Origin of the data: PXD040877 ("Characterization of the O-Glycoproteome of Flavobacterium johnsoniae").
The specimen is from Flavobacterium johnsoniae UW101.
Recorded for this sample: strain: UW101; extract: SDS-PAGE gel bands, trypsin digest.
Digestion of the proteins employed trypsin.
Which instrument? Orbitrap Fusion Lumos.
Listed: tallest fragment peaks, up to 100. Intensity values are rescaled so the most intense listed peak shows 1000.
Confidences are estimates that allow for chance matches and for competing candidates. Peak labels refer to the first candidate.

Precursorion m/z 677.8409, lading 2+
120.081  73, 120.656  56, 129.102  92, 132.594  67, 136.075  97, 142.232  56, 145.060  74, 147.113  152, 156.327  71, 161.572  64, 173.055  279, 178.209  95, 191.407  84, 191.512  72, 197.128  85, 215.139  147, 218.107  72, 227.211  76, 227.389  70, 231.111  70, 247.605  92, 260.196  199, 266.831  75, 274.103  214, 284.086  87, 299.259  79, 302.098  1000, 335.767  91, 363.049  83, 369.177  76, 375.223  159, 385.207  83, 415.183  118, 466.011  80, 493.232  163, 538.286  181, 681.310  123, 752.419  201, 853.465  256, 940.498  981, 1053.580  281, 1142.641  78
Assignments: 147.113 is y1 +K, 260.196 is y2 +L, 375.223 is y3 +D, 538.286 is y4 +Y, 752.419 is y6 +TL, 853.465 is y7 +T, 940.498 is y8 +S, 1053.580 is y9 +I, 173.055 is b2 +DG, 302.098 is b3 +E, 415.183 is b4 +I, 129.102 is y1-H2O, 284.086 is b3-H2O, 145.060 is a2, 274.103 is a3, 197.128 is internal TL-H2O, 215.139 is internal TL, 493.232 is internal TLYD, 136.075 is Y immonium
Proposed sequence: DGEISTTLYDLK
Reliability: confident, 99%
Modifications: none
Molecular formula: C59H95N13O23
Mass error: +0.6 ppm
Intensity explained: 73%
Bond coverage: 9 of 11
Precursor neutral mass: 1353.667 Da
Residues the ladder does not order: D1-G2, T7-L8